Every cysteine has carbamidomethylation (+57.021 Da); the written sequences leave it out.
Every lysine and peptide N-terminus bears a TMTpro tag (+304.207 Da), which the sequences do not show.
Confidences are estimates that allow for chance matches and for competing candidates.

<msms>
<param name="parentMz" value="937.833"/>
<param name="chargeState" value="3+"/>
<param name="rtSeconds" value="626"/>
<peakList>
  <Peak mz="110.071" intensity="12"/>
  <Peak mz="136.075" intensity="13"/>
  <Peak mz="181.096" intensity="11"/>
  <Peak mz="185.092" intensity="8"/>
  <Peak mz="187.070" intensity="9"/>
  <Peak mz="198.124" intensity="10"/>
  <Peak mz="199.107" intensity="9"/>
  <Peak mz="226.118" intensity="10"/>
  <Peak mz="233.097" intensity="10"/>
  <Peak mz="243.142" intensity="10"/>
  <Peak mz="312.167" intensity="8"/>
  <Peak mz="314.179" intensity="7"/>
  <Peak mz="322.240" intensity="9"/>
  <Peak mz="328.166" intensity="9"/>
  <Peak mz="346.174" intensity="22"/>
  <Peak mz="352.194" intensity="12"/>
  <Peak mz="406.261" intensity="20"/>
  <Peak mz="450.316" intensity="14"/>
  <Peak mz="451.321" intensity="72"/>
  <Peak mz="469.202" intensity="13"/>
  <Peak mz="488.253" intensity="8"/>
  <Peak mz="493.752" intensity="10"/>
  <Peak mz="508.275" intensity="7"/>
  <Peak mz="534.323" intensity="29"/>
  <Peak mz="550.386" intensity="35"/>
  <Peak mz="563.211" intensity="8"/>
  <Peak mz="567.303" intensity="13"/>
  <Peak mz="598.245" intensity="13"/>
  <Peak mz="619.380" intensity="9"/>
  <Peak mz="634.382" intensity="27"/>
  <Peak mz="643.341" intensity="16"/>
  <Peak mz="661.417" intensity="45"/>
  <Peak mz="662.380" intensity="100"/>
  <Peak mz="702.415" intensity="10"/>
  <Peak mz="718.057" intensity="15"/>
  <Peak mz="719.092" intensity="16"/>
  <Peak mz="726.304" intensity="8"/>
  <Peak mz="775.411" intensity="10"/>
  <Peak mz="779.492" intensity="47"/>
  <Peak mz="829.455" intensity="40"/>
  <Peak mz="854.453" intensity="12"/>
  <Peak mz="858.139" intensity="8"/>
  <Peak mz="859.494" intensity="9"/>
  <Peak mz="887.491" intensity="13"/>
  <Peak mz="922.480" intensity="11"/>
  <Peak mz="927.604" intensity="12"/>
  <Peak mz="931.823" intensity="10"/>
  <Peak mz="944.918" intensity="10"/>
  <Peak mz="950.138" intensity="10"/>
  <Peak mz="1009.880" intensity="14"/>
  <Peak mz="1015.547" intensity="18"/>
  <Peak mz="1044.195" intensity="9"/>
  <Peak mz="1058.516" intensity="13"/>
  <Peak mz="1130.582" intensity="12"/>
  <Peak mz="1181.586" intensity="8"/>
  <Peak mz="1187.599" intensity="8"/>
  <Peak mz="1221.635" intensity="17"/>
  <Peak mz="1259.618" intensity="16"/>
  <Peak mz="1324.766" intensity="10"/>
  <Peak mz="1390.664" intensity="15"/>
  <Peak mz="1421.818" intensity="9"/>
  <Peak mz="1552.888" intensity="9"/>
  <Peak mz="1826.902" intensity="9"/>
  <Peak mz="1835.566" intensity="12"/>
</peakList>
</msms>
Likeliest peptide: TQQPQQDEMPSPTFLTQVK - 99%
Calculated monoisotopic mass: 2810.4770 Da | Matched intensity: 62% | Bonds covered: 13 of 18 | Organism: Homo sapiens | Precursor neutral mass: 2810.477 Da | Peptide ends: one end was not made by the enzyme | Stretches of unproven order: P4-Q5, P12-L15, T16-Q17
Ion assignments:
y1	451.32
y2	550.39
y4	779.49
y8²⁺	619.38
y9	1324.77
y10	1421.82
y11	1552.89
b1	406.26
b2	534.32
b3	662.38
b5	887.49
b6	1015.55
b7	1130.58
b8	1259.62
b9	1390.66
y3-NH3	661.42
y10-H2O²⁺	702.42
a3	634.38
a5	859.49
precursor-H2O³⁺	931.82
internal PT-H2O	181.10
internal PS	185.09
internal QP-CO	198.12
internal PT	199.11
internal QP	226.12
internal PTF-H2O	328.17
internal PTF	346.17
internal PQQD	469.20
internal PQQDE	598.25
internal PSPTFL	643.34

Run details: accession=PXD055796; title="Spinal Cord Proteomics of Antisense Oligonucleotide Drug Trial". In terms of species, the sample is from Homo sapiens. Sample details: run type: fraction series; material: spinal cord tissue; extract: high-pH reversed-phase peptide fraction; fraction: 87. Cleaved with trypsin. The mass spectrometer used was Orbitrap Astral, with HCD as the fragmentation method.